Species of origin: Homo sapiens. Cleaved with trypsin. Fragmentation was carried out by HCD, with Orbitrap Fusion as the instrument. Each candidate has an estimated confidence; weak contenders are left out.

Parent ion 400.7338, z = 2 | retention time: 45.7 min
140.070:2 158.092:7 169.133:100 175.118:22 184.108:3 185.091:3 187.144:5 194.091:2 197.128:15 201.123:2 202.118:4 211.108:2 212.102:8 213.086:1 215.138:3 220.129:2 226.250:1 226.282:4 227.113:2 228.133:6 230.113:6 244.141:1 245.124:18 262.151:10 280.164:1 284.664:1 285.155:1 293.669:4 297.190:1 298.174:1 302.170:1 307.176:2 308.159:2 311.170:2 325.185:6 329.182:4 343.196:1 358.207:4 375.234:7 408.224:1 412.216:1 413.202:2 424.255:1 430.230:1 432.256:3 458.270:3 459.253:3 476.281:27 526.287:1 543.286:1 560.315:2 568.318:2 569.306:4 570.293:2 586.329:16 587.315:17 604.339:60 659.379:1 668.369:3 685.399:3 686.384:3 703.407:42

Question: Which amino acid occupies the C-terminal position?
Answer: R (arginine).

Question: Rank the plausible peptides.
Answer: [Acetyl]-VNLGLSR
Estimated confidence: very high, 99%
Not ruled out: none

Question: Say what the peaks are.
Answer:
ion	m/z
y1-NH3	158.092
y1	175.118
a2	228.133
y2-H2O	244.141
y2-NH3	245.124
y2	262.151
y3-NH3	358.207
y3	375.234
b4-H2O	408.224
y4	432.256
y6	659.379

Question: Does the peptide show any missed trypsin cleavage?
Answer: Missed cleavages: none.

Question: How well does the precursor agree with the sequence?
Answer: From the calculated m/z, 400.7349, an error of -2.7 ppm follows.

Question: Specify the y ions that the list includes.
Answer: y1, y2, y3, y4 and y6.